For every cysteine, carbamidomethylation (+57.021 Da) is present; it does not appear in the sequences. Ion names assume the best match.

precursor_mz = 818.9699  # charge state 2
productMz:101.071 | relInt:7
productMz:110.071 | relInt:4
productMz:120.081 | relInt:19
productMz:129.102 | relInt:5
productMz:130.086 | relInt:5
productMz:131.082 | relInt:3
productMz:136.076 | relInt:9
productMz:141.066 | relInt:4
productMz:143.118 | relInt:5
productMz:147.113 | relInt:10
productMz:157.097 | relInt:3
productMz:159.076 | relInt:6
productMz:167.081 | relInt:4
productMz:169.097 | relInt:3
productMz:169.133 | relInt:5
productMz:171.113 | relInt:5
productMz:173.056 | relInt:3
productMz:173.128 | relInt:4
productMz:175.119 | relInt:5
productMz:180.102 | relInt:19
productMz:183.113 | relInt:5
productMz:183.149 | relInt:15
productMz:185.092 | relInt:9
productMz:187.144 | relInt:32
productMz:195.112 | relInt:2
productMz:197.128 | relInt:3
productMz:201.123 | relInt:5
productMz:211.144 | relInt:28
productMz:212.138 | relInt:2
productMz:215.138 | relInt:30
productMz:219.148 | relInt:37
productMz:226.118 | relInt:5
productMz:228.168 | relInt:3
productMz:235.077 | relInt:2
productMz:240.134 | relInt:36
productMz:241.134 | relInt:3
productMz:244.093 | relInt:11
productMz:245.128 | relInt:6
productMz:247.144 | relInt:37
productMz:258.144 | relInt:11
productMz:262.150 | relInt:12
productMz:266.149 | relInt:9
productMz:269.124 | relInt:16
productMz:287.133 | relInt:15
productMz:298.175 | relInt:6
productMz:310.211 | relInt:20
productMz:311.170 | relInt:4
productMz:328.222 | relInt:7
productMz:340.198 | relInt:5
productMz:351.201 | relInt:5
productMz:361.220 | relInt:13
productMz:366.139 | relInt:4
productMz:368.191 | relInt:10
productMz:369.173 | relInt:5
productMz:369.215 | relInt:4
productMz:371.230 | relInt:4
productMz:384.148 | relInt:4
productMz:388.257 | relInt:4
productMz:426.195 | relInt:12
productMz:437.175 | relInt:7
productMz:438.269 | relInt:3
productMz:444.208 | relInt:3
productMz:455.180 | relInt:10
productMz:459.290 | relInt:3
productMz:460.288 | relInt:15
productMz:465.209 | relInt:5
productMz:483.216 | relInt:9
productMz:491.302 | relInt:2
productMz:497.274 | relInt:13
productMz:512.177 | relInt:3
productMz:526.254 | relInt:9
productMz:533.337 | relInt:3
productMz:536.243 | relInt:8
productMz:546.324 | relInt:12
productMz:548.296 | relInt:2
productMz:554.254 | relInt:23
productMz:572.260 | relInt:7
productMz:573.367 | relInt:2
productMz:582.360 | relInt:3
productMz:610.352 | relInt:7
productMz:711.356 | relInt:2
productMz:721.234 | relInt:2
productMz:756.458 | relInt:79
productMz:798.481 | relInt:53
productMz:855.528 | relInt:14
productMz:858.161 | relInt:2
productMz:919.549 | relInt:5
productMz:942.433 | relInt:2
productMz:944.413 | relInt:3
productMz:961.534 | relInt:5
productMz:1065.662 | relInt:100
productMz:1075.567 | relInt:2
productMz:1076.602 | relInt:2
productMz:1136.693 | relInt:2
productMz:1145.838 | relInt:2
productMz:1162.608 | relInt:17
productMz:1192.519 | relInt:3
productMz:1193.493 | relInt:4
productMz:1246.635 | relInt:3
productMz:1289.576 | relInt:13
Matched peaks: 147.113 (y1), 388.257 (y3), 459.290 (y4), 546.324 (y5), 756.458 (y7), 855.528 (y8), 1065.662 (y10), 533.337 (y10(2+)), 1136.693 (y11), 159.076 (b2), 258.144 (b3), 444.208 (b5), 572.260 (b7), 129.102 (y1-18), 130.086 (y1-17), 371.230 (y3-17), 141.066 (b2-18), 240.134 (b3-18), 311.170 (b4-18), 426.195 (b5-18), 483.216 (b6-18), 554.254 (b7-18), 131.082 (a2), 226.118 (internal-GAP), 244.093 (internal-ADG), 269.124 (internal-SAQ-18), 287.133 (internal-SAQ), 298.175 (internal-PIS), 310.211 (internal-PIV), 369.215 (internal-PISA), 497.274 (internal-PISAQ), 610.352 (internal-PISAQL), 101.071 (Q immonium)
Likeliest peptide: GTVADGAPIVPISAQLK - 0.99
Monoisotopic mass: 1635.9196 Da
Precursor error: +3.5 ppm
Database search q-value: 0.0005
Source protein: Eukaryotic translation initiation factor 2 subunit gamma (DASC09_017110, A0AAV5QI75)
Neutral mass: 1635.925 Da
Order taken from the database: G1-T2, A4-D5, P8-I9, P11-I12, Q15-L16

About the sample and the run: Taxon: Saccharomycopsis capsularis. Recorded for this sample: strain: NRRL Y-17639; genotype: tRNA-Leu(CAG) deletion; material: cells; treatment: sporulation condition; medium: YM agar; time: 24 days at 25 °C. Proteins were subjected to digestion with trypsin. Spectra from Q Exactive. Note that fragments of known charge are reported as if singly charged.